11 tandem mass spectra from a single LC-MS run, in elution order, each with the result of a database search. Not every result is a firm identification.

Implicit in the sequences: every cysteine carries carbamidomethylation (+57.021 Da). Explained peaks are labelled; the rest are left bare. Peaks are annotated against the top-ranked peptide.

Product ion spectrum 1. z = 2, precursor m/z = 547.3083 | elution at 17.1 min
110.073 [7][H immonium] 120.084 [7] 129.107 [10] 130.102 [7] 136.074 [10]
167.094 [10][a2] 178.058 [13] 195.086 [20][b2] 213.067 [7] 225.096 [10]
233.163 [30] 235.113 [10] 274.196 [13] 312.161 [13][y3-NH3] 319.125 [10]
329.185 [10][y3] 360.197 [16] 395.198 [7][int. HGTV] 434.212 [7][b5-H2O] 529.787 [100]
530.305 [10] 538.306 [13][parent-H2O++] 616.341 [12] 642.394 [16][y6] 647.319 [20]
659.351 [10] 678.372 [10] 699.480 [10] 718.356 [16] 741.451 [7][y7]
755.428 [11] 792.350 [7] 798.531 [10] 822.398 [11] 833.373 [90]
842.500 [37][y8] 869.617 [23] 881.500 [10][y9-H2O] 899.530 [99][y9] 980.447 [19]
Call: GHGTVLLSGPR
Certainty: 90%
Modified residues: none; Precursor error: -1.8 ppm; Matched intensity: 34%; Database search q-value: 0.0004; Precursor neutral mass: 1092.602 Da

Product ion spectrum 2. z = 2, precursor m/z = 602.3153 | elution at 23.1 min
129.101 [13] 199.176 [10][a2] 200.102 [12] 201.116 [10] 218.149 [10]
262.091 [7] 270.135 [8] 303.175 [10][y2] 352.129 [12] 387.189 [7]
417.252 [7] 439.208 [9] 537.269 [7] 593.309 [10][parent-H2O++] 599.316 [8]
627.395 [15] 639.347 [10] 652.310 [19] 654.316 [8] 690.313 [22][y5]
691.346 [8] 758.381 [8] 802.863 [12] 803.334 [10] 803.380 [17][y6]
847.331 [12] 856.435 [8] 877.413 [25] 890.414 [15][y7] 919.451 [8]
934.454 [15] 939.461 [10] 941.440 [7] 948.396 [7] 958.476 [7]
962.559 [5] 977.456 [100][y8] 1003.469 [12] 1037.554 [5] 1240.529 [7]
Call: LISSLEEEQR
Certainty: 99%
Modified residues: none; Precursor error: +1.5 ppm; Matched intensity: 36%; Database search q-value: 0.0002; Precursor neutral mass: 1202.616 Da

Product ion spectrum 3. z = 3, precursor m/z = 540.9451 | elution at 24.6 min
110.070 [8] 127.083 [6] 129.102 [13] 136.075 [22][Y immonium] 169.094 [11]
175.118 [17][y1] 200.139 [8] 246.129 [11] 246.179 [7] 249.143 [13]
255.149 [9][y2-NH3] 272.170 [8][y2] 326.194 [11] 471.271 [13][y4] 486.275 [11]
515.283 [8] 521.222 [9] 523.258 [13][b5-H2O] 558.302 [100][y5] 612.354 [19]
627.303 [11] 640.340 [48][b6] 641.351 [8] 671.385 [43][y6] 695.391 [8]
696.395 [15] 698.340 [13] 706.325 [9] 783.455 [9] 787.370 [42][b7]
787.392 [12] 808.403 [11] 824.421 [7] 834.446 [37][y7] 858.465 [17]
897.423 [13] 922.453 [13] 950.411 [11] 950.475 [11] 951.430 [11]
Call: RPAESVM[+15.9949]YLSQAPR
Certainty: 99%
Modified residues: oxidation on M7; Precursor error: +2.8 ppm; Matched intensity: 53%; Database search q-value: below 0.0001; Precursor neutral mass: 1619.813 Da

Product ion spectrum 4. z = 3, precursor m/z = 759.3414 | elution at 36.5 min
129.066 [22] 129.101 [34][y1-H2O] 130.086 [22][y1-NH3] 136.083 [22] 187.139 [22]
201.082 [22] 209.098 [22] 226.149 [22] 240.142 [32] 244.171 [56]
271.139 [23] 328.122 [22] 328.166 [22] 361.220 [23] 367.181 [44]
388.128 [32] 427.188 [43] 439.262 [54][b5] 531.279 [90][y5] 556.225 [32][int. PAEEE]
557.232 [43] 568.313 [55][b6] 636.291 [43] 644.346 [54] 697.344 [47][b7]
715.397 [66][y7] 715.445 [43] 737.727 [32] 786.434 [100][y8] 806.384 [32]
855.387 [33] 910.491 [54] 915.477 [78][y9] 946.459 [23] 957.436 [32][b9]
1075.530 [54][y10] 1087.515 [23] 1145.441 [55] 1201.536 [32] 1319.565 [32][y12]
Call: KAAPAEEEMDECEAALASEPK
Certainty: 90%
Modified residues: only the fixed ones; Precursor error: +1.7 ppm; Matched intensity: 44%; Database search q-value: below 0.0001; Protein: Elongation factor 1-gamma-like (LOC109109902, A0A8C2ES41); Precursor neutral mass: 2275.002 Da

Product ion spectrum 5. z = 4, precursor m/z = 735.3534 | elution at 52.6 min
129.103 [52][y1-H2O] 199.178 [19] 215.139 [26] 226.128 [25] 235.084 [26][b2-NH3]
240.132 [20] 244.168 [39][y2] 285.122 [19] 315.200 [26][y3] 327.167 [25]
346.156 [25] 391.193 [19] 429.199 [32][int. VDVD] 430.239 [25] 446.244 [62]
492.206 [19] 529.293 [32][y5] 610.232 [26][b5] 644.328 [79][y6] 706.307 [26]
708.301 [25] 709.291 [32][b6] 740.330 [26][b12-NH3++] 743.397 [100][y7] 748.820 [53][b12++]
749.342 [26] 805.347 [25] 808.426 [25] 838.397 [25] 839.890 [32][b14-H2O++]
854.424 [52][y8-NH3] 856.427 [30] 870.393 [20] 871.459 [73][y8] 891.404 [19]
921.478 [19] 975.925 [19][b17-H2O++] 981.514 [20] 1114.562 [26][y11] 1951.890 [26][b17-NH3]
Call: NHDNEVM[+15.9949]ELRNQISQSGVQVDVDAPK
Certainty: 90%
Modified residues: oxidation on M7; Precursor error: -1.4 ppm; Matched intensity: 58%; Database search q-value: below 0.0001; Precursor neutral mass: 2937.384 Da

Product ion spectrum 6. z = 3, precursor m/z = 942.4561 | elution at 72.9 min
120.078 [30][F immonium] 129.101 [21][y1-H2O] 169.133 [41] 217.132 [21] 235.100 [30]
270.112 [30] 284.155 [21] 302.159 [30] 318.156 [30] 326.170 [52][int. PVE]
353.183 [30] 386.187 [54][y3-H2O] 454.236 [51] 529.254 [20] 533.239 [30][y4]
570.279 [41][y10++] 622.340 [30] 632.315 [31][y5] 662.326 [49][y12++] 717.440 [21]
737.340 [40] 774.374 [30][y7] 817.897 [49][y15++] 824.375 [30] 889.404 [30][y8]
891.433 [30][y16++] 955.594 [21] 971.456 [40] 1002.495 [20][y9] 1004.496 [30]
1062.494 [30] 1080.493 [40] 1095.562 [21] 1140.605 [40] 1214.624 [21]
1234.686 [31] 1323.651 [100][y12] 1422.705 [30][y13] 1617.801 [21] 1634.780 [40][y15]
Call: GYPVEIQQEFPDVPSHLDAAVECPK
Certainty: 90%
Modified residues: only the fixed ones; Precursor error: +3.1 ppm; Matched intensity: 47%; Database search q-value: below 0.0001; Precursor neutral mass: 2824.346 Da

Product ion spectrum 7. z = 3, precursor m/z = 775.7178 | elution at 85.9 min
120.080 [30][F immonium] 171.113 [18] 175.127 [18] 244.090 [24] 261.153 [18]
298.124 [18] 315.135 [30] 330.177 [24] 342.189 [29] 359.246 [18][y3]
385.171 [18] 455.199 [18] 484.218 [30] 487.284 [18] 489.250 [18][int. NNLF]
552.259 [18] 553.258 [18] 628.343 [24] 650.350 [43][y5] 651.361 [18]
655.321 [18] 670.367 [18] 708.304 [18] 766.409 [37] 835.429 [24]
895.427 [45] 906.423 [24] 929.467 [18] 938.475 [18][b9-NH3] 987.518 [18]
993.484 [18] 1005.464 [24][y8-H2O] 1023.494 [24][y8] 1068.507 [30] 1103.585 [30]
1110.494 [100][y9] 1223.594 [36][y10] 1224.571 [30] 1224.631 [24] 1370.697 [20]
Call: SVNEALNNLFISEEDYQALR
Certainty: 90%
Modified residues: none; Precursor error: +1.3 ppm; Matched intensity: 30%; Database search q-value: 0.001; Precursor neutral mass: 2324.132 Da

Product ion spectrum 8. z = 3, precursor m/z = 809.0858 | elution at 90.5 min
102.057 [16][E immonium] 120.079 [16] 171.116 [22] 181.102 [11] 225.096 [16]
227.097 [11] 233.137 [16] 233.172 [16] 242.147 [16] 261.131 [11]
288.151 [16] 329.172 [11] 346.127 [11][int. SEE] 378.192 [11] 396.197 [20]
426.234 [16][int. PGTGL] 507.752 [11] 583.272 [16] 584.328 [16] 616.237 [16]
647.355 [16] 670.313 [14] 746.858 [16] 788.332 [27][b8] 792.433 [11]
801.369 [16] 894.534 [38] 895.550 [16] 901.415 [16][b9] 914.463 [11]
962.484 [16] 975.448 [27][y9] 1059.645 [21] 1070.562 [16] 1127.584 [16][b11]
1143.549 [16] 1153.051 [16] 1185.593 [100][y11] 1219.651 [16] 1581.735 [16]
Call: CVTDPGTGLLLLPISEEAAQNAR
Certainty: 60%
Not ruled out: other 40%
Precursor neutral mass: 2424.236 Da

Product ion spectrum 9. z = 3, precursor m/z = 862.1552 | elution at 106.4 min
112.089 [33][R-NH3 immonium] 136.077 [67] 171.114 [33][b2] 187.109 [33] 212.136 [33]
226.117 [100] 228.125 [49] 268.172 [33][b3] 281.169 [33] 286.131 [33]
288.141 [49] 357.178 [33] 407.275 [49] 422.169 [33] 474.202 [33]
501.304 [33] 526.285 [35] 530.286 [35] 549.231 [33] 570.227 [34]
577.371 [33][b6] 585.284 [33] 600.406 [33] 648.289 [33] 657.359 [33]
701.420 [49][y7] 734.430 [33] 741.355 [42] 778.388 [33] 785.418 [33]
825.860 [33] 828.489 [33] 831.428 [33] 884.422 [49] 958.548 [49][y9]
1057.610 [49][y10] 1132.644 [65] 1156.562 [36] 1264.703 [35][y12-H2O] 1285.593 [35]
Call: GIPPLVNLLNSPSPQVQETVAAALR
Certainty: 60%
Not ruled out: other 40%
Precursor neutral mass: 2583.444 Da

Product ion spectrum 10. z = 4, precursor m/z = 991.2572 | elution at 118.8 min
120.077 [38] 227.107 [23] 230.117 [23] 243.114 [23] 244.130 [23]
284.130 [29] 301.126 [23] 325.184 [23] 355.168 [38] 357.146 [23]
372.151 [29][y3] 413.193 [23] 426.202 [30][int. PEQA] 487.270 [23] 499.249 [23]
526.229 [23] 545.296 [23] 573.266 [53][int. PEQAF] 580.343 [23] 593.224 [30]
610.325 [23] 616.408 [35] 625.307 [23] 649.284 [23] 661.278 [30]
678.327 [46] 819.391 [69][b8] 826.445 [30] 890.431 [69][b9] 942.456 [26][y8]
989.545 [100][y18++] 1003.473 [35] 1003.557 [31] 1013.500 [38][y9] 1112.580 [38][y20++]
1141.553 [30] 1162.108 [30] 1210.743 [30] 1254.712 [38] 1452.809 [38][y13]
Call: AILGGEYDALPEQAFYM[+15.9949]VGPIEEVVLKAEKLAEEHS
Certainty: 60%
Not ruled out: other 40%
Precursor neutral mass: 3961.000 Da

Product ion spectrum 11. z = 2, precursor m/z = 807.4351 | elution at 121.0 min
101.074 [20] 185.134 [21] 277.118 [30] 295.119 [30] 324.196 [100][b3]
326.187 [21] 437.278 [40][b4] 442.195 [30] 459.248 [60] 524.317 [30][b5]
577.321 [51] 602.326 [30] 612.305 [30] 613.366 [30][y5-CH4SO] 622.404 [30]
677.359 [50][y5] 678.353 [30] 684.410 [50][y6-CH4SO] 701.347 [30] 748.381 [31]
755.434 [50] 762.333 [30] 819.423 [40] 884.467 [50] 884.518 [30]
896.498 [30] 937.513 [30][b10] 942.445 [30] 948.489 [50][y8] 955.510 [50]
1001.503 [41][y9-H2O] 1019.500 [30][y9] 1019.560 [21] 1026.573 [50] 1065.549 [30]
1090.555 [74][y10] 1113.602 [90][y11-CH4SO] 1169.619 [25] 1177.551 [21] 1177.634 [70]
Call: [-17.0265]-QVLLSAAEAAEM[+15.9949]ILR
Certainty: 90%
Modified residues: cyclisation to pyroglutamate on the N-terminus and oxidation on M12; Precursor error: +3.8 ppm; Matched intensity: 39%; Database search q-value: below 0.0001; Precursor neutral mass: 1612.856 Da

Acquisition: Sampled organism(s): Cyprinus carpio. Mucus solubilized in urea/thiourea/CHAPS lysis buffer, sonicated; 1D SDS-PAGE, silver staining, in-gel trypsin digestion; nano-LC on a 25 cm PepMap C18 column, TripleTOF 5600+ with IDA library runs and SWATH quantification. The sample: material: skin mucus; treatment: Ichthyophthirius multifiliis exposure by cohabitation; time: 9 days post-exposure; group: exposed 9 days. Enzymatic digestion was performed using trypsin. Data were collected on TripleTOF 5600.